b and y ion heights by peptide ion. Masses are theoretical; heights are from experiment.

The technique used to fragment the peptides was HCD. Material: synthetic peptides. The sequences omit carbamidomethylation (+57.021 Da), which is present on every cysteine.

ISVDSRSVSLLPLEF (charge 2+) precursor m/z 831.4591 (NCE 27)
166.086,1 (y1)
201.123,1 (b2)
295.129,9 (y2)
408.213,2 (y3)
466.246,1 (b9(2+))
505.266,78 (y4)
522.788,4 (b10(2+))
579.330,5 (b11(2+))
618.350,11 (y5)
627.856,9 (b12(2+))
684.398,2 (b13(2+))
748.920,4 (b14(2+))
844.452,5 (b8)
931.484,4 (b9)
1044.568,20 (b10)
1157.652,100 (b11)
1367.789,7 (b13)

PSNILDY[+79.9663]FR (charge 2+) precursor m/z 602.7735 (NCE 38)
175.119,30 (y1)
185.092,27 (b2)
299.135,67 (b3)
322.187,9 (y2)
412.219,10 (b4)
565.217,53 (y3)
680.244,53 (y4)
793.328,100 (y5)
906.412,30 (y6)
1020.455,28 (y7)
1107.487,50 (y8)

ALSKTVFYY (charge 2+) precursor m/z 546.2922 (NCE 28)
182.081,100 (y1)
185.128,20 (b2)
272.160,3 (b3)
345.145,51 (y2)
374.224,2 (b7(2+))
400.255,2 (b4)
492.213,3 (y3)
501.303,4 (b5)
600.372,16 (b6)
747.440,86 (b7)
820.424,4 (y6)
907.456,53 (y7)
910.503,40 (b8)
1020.540,2 (y8)

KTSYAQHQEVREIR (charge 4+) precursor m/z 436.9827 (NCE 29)
175.119,9 (y1)
230.150,2 (b2)
288.203,27 (y2)
336.711,55 (y5(2+))
356.197,18 (y8(3+))
398.883,2 (y9(3+))
401.233,10 (y6(2+))
408.704,2 (b7(2+))
422.562,12 (y10(3+))
465.262,51 (y7(2+))
472.733,2 (b8(2+))
476.916,34 (y11(3+))
480.245,6 (b4)
505.927,47 (y12(3+))
533.791,100 (y8(2+))
537.254,8 (b9(2+))
539.609,64 (y13(3+))
551.282,8 (b5)
597.821,45 (y9(2+))
633.339,100 (y10(2+))
672.415,2 (y5)
679.341,3 (b6)
714.871,64 (y11(2+))
758.387,22 (y12(2+))
816.400,2 (b7)

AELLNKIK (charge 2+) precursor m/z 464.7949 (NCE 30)
147.113,28 (y1)
201.087,100 (b2)
260.197,8 (y2)
308.213,4 (y5(2+))
314.171,26 (b3)
364.755,32 (y6(2+))
388.292,10 (y3)
427.255,2 (b4)
429.276,12 (y7(2+))
502.335,45 (y4)
541.298,2 (b5)
615.419,71 (y5)
669.393,3 (b6)
728.503,89 (y6)
782.477,8 (b7)
857.545,7 (y7)

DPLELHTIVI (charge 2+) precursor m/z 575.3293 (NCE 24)
132.102,60 (y1)
213.087,13 (b2)
231.170,94 (y2)
326.171,14 (b3)
403.706,28 (b7(2+))
445.302,1 (y4)
455.214,15 (b4)
460.248,64 (b8(2+))
469.289,3 (y8(2+))
509.782,87 (b9(2+))
517.816,12 (y9(2+))
568.298,4 (b5)
582.361,5 (y5)
695.445,12 (y6)
705.357,7 (b6)
806.404,27 (b7)
824.488,16 (y7)
919.488,100 (b8)
937.572,12 (y8)
1018.557,72 (b9)

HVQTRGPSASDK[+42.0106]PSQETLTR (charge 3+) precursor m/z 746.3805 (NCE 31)
175.119,5 (y1)
237.135,52 (b2)
389.251,3 (y3)
466.241,23 (b4)
467.746,4 (b9(2+))
490.298,6 (y4)
511.262,6 (b10(2+))
551.299,4 (y9(2+))
568.776,27 (b11(2+))
619.341,5 (y5)
653.829,59 (b12(2+))
747.400,49 (y6)
834.432,20 (y7)
931.484,89 (y8)
936.974,11 (y17(2+))
1001.003,100 (y18(2+))
1050.538,61 (y19(2+))
1101.590,24 (y9)
1136.544,19 (b11)
1303.649,5 (y11)
1306.650,5 (b12)

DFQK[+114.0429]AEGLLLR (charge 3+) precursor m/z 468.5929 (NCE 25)
175.119,11 (y1)
201.147,5 (y3(2+))
257.689,6 (y4(2+))
263.103,29 (b2)
288.203,35 (y2)
317.153,6 (b4(2+))
350.721,1 (y6(2+))
352.672,5 (b5(2+))
386.240,3 (y7(2+))
391.161,12 (b3)
401.287,84 (y3)
417.193,4 (b6(2+))
445.704,2 (b7(2+))
502.246,2 (b8(2+))
507.309,34 (y8(2+))
514.371,19 (y4)
571.393,100 (y5)
633.299,10 (b4)
644.872,2 (y10(2+))
700.435,43 (y6)
704.336,12 (b5)
771.472,18 (y7)
833.379,4 (b6)
890.400,7 (b7)
1003.484,4 (b8)

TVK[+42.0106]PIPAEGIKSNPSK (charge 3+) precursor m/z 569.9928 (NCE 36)
147.113,3 (y1)
201.123,9 (b2)
234.145,2 (y2)
331.198,10 (y3)
371.229,12 (b3)
415.740,3 (y8(2+))
445.241,2 (y4)
480.261,4 (y9(2+))
515.780,8 (y10(2+))
532.273,8 (y5)
564.306,100 (y11(2+))
620.848,6 (y12(2+))
660.367,12 (y6)
669.375,6 (y13(2+))
754.428,6 (y14(2+))
773.452,3 (y7)
830.473,13 (y8)
959.516,11 (y9)
1030.553,8 (y10)
1127.605,54 (y11)
1240.690,2 (y12)

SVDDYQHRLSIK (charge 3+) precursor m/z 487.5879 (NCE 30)
147.113,7 (y1)
187.108,12 (b2)
260.197,3 (y2)
347.229,3 (y3)
441.269,2 (y7(2+))
460.313,2 (y4)
522.801,16 (y8(2+))
580.315,15 (y9(2+))
616.414,4 (y5)
637.828,100 (y10(2+))
687.362,4 (y11(2+))
753.473,8 (y6)
881.532,3 (y7)

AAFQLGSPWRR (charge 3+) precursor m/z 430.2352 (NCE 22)
143.081,11 (b2)
290.150,2 (b3)
379.706,19 (y6(2+))
418.208,2 (b4)
436.248,36 (y7(2+))
500.278,41 (y8(2+))
573.812,100 (y9(2+))
609.331,20 (y10(2+))

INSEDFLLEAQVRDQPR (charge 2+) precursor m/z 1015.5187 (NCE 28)
175.119,6 (y1)
228.134,3 (b2)
272.172,13 (y2)
315.166,2 (b3)
400.230,69 (y3)
485.265,12 (y8(2+))
515.257,6 (y4)
549.786,2 (y9(2+))
559.236,3 (b5)
606.328,2 (y10(2+))
662.870,3 (y11(2+))
671.358,1 (y5)
706.304,5 (b6)
736.404,100 (y12(2+))
793.918,15 (y13(2+))
819.388,3 (b7)
858.439,2 (y14(2+))
898.485,1 (y7)
901.955,6 (y15(2+))
958.977,4 (y16(2+))
969.522,11 (y8)
1061.515,3 (b9)
1098.565,3 (y9)
1211.649,2 (y10)
1515.780,2 (b13)
1630.807,41 (b14)
1758.866,4 (b15)

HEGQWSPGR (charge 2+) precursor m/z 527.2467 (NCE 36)
175.119,59 (y1)
267.109,57 (b2)
329.193,24 (y3)
416.225,21 (y4)
602.305,19 (y5)
730.363,9 (y6)
787.385,100 (y7)
916.427,84 (y8)

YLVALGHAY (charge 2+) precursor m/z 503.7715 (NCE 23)
182.081,2 (y1)
253.118,1 (y2)
277.155,75 (b2)
365.698,9 (y7(2+))
376.223,16 (b3)
390.177,3 (y3)
413.235,1 (b8(2+))
422.240,2 (y8(2+))
447.199,15 (y4)
447.260,6 (b4)
560.283,17 (y5)
631.320,51 (y6)
730.388,100 (y7)
825.462,1 (b8)
843.472,7 (y8)